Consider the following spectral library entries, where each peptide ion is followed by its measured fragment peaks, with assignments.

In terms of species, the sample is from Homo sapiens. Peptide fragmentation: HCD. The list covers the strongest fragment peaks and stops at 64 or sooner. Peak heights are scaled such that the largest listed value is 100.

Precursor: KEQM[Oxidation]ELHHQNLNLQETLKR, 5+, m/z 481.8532
productMz: 110.072; RelativeIntensity: 12; label: Imm-H
productMz: 126.091; RelativeIntensity: 5
productMz: 129.103; RelativeIntensity: 18
productMz: 144.102; RelativeIntensity: 79
productMz: 175.119; RelativeIntensity: 16; label: y1
productMz: 183.113; RelativeIntensity: 3
productMz: 200.139; RelativeIntensity: 14; label: y3-NH3^2
productMz: 225.124; RelativeIntensity: 2
productMz: 228.135; RelativeIntensity: 11
productMz: 240.134; RelativeIntensity: 2; label: b2-H2O
productMz: 242.150; RelativeIntensity: 7
productMz: 243.170; RelativeIntensity: 44
productMz: 259.176; RelativeIntensity: 2; label: y4^2
productMz: 271.165; RelativeIntensity: 27
productMz: 303.214; RelativeIntensity: 7; label: y2
productMz: 314.693; RelativeIntensity: 2; label: y5-H2O^2
productMz: 335.206; RelativeIntensity: 22
productMz: 339.168; RelativeIntensity: 2
productMz: 378.720; RelativeIntensity: 4; label: y6-H2O^2
productMz: 379.217; RelativeIntensity: 6; label: y6-NH3^2
productMz: 386.194; RelativeIntensity: 15
productMz: 387.727; RelativeIntensity: 2; label: y6^2
productMz: 416.299; RelativeIntensity: 10; label: y3
productMz: 425.527; RelativeIntensity: 2
productMz: 431.197; RelativeIntensity: 2; label: b10^3
productMz: 431.535; RelativeIntensity: 5
productMz: 444.269; RelativeIntensity: 19; label: y7^2
productMz: 445.796; RelativeIntensity: 7
productMz: 463.807; RelativeIntensity: 19
productMz: 464.250; RelativeIntensity: 8
productMz: 469.234; RelativeIntensity: 2
productMz: 492.777; RelativeIntensity: 7; label: y8-NH3^2
productMz: 501.291; RelativeIntensity: 31; label: y8^2
productMz: 506.778; RelativeIntensity: 2
productMz: 517.232; RelativeIntensity: 5
productMz: 517.347; RelativeIntensity: 17; label: y4
productMz: 525.245; RelativeIntensity: 5; label: b8^2
productMz: 533.241; RelativeIntensity: 3; label: b4
productMz: 544.296; RelativeIntensity: 2; label: y13^3
productMz: 557.834; RelativeIntensity: 7; label: y9^2
productMz: 577.334; RelativeIntensity: 12
productMz: 581.260; RelativeIntensity: 2
productMz: 600.336; RelativeIntensity: 2
productMz: 614.293; RelativeIntensity: 5
productMz: 628.314; RelativeIntensity: 2
productMz: 629.375; RelativeIntensity: 2
productMz: 637.784; RelativeIntensity: 7; label: b10-NH3^2
productMz: 645.259; RelativeIntensity: 5; label: b5-NH3
productMz: 646.294; RelativeIntensity: 17; label: b10^2
productMz: 646.389; RelativeIntensity: 24; label: y5
productMz: 662.285; RelativeIntensity: 8; label: b5
productMz: 691.360; RelativeIntensity: 5
productMz: 692.361; RelativeIntensity: 100
productMz: 702.842; RelativeIntensity: 2; label: b11^2
productMz: 720.398; RelativeIntensity: 2
productMz: 756.443; RelativeIntensity: 3; label: y6-H2O
productMz: 757.429; RelativeIntensity: 3; label: y6-NH3
productMz: 760.352; RelativeIntensity: 2
productMz: 762.416; RelativeIntensity: 2
productMz: 774.448; RelativeIntensity: 20; label: y6
productMz: 791.428; RelativeIntensity: 47
productMz: 848.425; RelativeIntensity: 3; label: b7-CH4SO
productMz: 895.387; RelativeIntensity: 2
productMz: 912.428; RelativeIntensity: 7; label: b7
Chance of being right: 0.99

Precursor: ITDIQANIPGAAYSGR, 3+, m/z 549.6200
productMz: 110.071; RelativeIntensity: 5
productMz: 114.066; RelativeIntensity: 5
productMz: 116.071; RelativeIntensity: 4
productMz: 120.081; RelativeIntensity: 42
productMz: 127.086; RelativeIntensity: 9; label: int(PG-CO)
productMz: 133.043; RelativeIntensity: 3
productMz: 136.075; RelativeIntensity: 7; label: Imm-Y
productMz: 155.081; RelativeIntensity: 24; label: int(PG)
productMz: 156.076; RelativeIntensity: 4
productMz: 158.092; RelativeIntensity: 7; label: y1-NH3
productMz: 163.086; RelativeIntensity: 20
productMz: 175.119; RelativeIntensity: 18; label: y1
productMz: 186.087; RelativeIntensity: 9; label: int(AN)
productMz: 187.144; RelativeIntensity: 9; label: a2
productMz: 191.081; RelativeIntensity: 7
productMz: 198.123; RelativeIntensity: 4
productMz: 200.103; RelativeIntensity: 5; label: int(QA)
productMz: 201.123; RelativeIntensity: 6; label: int(DI-CO)
productMz: 215.138; RelativeIntensity: 8; label: b2
productMz: 226.118; RelativeIntensity: 14; label: int(PGA)
productMz: 229.118; RelativeIntensity: 3; label: int(DI)
productMz: 239.094; RelativeIntensity: 7
productMz: 242.149; RelativeIntensity: 6; label: int(IQ)
productMz: 269.160; RelativeIntensity: 4
productMz: 276.165; RelativeIntensity: 4
productMz: 297.118; RelativeIntensity: 4
productMz: 297.155; RelativeIntensity: 8; label: int(PGAA)
productMz: 299.170; RelativeIntensity: 3; label: int(ANI)
productMz: 312.154; RelativeIntensity: 5; label: b3-H2O
productMz: 314.146; RelativeIntensity: 7; label: int(QAN)
productMz: 319.172; RelativeIntensity: 10; label: y3
productMz: 330.080; RelativeIntensity: 3
productMz: 330.165; RelativeIntensity: 14; label: b3
productMz: 357.176; RelativeIntensity: 5; label: int(DIQ)
productMz: 377.214; RelativeIntensity: 14
productMz: 382.208; RelativeIntensity: 4; label: int(NIPG)
productMz: 389.695; RelativeIntensity: 47; label: y8^2
productMz: 415.253; RelativeIntensity: 7; label: a4
productMz: 427.228; RelativeIntensity: 4; label: int(IQAN)
productMz: 442.156; RelativeIntensity: 3
productMz: 443.250; RelativeIntensity: 6; label: b4
productMz: 458.224; RelativeIntensity: 5; label: int(TDIQ)
productMz: 476.282; RelativeIntensity: 9
productMz: 482.235; RelativeIntensity: 17; label: y4
productMz: 529.261; RelativeIntensity: 5
productMz: 553.272; RelativeIntensity: 18; label: y5
productMz: 571.306; RelativeIntensity: 8; label: b5
productMz: 591.309; RelativeIntensity: 10
productMz: 624.309; RelativeIntensity: 18; label: y6
productMz: 642.348; RelativeIntensity: 7; label: b6
productMz: 643.308; RelativeIntensity: 4
productMz: 659.370; RelativeIntensity: 6
productMz: 681.330; RelativeIntensity: 51; label: y7
productMz: 705.356; RelativeIntensity: 4
productMz: 738.372; RelativeIntensity: 3; label: b7-H2O
productMz: 739.361; RelativeIntensity: 6; label: b7-NH3
productMz: 756.388; RelativeIntensity: 11; label: b7
productMz: 761.358; RelativeIntensity: 3; label: y8-NH3
productMz: 778.382; RelativeIntensity: 100; label: y8
productMz: 831.419; RelativeIntensity: 7
productMz: 852.421; RelativeIntensity: 8
productMz: 869.472; RelativeIntensity: 5; label: b8
productMz: 946.441; RelativeIntensity: 7
productMz: 1003.466; RelativeIntensity: 20
Chance of being right: 0.99